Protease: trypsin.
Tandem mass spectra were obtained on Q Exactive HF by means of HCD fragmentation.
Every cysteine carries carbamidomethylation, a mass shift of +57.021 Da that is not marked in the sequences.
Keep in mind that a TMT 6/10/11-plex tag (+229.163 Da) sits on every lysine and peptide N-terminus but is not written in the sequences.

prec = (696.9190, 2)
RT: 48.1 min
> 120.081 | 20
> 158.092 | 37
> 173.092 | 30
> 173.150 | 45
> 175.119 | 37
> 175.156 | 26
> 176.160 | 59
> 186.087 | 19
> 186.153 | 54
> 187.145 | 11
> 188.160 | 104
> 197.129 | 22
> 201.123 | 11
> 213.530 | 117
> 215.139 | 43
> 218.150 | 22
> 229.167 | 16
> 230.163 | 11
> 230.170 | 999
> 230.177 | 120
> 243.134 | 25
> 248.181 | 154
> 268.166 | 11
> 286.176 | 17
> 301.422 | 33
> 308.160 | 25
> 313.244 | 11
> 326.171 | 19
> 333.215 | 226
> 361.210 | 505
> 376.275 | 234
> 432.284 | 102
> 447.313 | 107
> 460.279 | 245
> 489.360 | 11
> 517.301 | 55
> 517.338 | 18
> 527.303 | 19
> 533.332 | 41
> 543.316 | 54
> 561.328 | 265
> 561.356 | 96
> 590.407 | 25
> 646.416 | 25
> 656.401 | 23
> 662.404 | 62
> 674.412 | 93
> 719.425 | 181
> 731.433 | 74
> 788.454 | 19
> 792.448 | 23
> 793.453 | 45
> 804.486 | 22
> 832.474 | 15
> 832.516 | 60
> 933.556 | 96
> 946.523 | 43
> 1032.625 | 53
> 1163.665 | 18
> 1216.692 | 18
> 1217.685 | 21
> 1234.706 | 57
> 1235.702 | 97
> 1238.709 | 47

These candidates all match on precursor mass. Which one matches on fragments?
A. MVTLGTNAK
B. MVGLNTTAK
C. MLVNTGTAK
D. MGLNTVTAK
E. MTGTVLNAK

A fits best. Matches among the b and y ions: 15 for A, 8 for B, 7 for C, 5 for D and 7 for E.

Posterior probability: 99%
What each peak is:
mz,ion
158.092,int NA-28
186.087,int NA
187.145,int TL-28
197.129,int TL-18
201.123,int VT
215.139,int TL
230.170,cleaved tag
333.215,a1
361.210,b1
376.275,y1
432.284,a2
447.313,y2
460.279,b2
533.332,a3
543.316,b3-18
561.328,b3
561.356,y3
646.416,a4
656.401,b4-18
662.404,y4
674.412,b4
719.425,y5
731.433,b5
804.486,a6
832.474,b6
832.516,y6
933.556,y7
946.523,b7
1032.625,y8